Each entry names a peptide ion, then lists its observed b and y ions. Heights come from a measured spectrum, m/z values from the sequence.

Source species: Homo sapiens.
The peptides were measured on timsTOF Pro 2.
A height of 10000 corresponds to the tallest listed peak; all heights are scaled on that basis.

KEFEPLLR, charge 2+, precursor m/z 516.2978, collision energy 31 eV
    258.145 4194 = b2
    498.340 10000 = y4
    534.256 4194 = b4
    627.382 2000 = y5
    631.309 4243 = b5
    744.393 2244 = b6
    774.451 5659 = y6
    903.493 7852 = y7

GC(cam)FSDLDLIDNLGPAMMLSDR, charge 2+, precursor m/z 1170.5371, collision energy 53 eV
    377.178 5757 = y3
    452.160 4941 = b4
    490.262 2878 = y4
    567.187 3774 = b5
    621.302 4707 = y5
    680.271 10000 = b6
    752.343 3774 = y6
    795.298 8096 = b7
    823.380 3113 = y7
    908.382 2725 = b8
    920.433 1245 = y8
    977.454 5718 = y9
    1021.466 4048 = b9
    1090.538 2257 = y10
    1136.493 4280 = b10
    1204.581 1946 = y11
    1319.608 4631 = y12
    1363.620 817 = b12
    1432.692 2335 = y13

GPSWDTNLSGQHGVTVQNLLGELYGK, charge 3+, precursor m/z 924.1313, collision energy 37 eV
    428.193 3523 = b4
    543.220 3989 = b5
    640.786 6426 = b12^2+
    644.267 2849 = b6
    666.346 9482 = y6
    718.831 5908 = b14^2+
    758.310 2383 = b7
    769.355 5132 = b15^2+
    779.430 5283 = y7
    871.394 1865 = b8
    882.919 5078 = b17^2+
    906.984 10000 = y17^2+
    958.427 3264 = b9
    1007.042 8081 = y19^2+
    1064.063 2435 = y20^2+
    1134.615 6064 = y10
    1172.101 5649 = y22^2+
    1233.684 3005 = y11
    1265.140 4663 = y23^2+
    1308.656 5283 = y24^2+
    1334.731 4197 = y12
    1490.821 1969 = y14

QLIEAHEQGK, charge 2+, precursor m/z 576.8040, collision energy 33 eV
    332.193 4314 = y3
    355.234 4951 = b3
    461.235 3628 = y4
    484.277 7646 = b4
    598.294 6812 = y5
    669.331 3333 = y6
    798.374 5098 = y7
    821.415 5737 = b7
    911.458 10000 = y8
    1024.542 4460 = y9

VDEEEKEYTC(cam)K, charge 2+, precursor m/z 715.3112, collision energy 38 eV
    344.145 6899 = b3
    408.191 9458 = y3
    473.188 8916 = b4
    571.254 10000 = y4
    602.230 5659 = b5
    700.297 7363 = y5
    730.325 5347 = b6
    828.392 1860 = y6
    859.368 3721 = b7
    957.435 4341 = y7
    1086.477 5039 = y8
    1123.479 3721 = b9
    1215.520 6201 = y9
    1330.547 1860 = y10

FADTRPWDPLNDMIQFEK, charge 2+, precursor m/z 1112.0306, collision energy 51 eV
    423.224 10000 = y3
    435.187 4412 = b4
    551.282 3176 = y4
    591.289 5825 = b5
    664.366 5884 = y5
    989.448 6118 = b8
    1234.614 3472 = y10
    1349.641 2412 = y11

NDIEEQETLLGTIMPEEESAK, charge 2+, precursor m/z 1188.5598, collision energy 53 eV
    343.161 5151 = b3
    472.204 3359 = b4
    601.246 2612 = b5
    729.305 2126 = b6
    789.362 10000 = y7
    858.348 3135 = b7
    920.403 4851 = y8
    959.395 1680 = b8
    1033.487 1157 = y9
    1072.479 3694 = b9
    1134.535 3433 = y10
    1185.563 3247 = b10
    1191.556 336 = y11
    1304.640 3171 = y12
    1518.772 895 = y14

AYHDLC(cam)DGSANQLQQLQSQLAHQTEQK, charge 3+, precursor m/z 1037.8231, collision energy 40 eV
    372.167 7017 = b3
    487.194 5645 = b4
    633.320 9033 = y5
    787.339 10000 = b14^2+
    875.335 3628 = b7
    907.910 4758 = b16^2+
    954.500 8711 = y8
    1019.389 2097 = b9
    1079.484 7661 = b19^2+
    1082.559 1532 = y9
    1169.591 6289 = y10
    1297.650 2903 = y11

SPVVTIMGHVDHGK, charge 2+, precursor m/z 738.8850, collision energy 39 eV
    284.160 10000 = b3
    341.193 6235 = y3
    383.229 7637 = b4
    456.220 3494 = y4
    555.289 8013 = y5
    597.361 5483 = b6
    692.347 3926 = y6
    749.369 1936 = y7
    880.409 1774 = y8
    993.493 5000 = y9
    1094.541 3279 = y10
    1136.577 2742 = b11
    1193.609 4409 = y11
    1292.678 5161 = y12